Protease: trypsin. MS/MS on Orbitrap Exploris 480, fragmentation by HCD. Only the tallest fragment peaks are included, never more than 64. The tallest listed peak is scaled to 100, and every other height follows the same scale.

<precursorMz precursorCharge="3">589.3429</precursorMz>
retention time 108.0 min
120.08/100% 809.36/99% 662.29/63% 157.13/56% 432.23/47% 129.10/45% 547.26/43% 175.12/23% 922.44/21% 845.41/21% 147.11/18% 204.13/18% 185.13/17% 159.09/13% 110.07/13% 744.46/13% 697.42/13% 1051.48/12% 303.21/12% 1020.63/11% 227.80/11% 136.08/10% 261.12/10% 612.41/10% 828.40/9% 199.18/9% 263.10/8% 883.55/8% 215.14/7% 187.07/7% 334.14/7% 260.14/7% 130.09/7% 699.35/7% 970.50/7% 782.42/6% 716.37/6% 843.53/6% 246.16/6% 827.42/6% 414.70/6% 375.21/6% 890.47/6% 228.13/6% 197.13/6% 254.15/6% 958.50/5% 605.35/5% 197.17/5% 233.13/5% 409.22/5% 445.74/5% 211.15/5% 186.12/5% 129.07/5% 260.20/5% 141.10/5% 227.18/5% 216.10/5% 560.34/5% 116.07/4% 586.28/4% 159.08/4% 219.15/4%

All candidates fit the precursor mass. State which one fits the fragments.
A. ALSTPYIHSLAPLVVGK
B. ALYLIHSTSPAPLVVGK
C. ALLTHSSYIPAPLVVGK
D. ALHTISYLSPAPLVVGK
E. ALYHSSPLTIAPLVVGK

ALSTPYIHSLAPLVVGK, labeled A.

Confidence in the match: very high
Peak assignments: imm(H) 110.07; y1-H2O 129.10; y1-NH3 130.09; imm(Y) 136.08; y1 147.11; a2 157.13; b2 185.13; y2-H2O 186.12; y2 204.13; b3-H2O 254.15; internal-HSLA 409.22; y6 612.41; y13(2+) 697.42; y9 883.55; b9 970.50; y10 1020.63
Probably mixed in: MKLNTQEIFDDWAR [z=3] - y1 175.12; y2 246.16; b2 260.14; y3 432.23; y4 547.26; y5 662.29; b6 716.37; y6 809.36; b7 845.41; y7 922.44; b8 958.50; y8 1051.48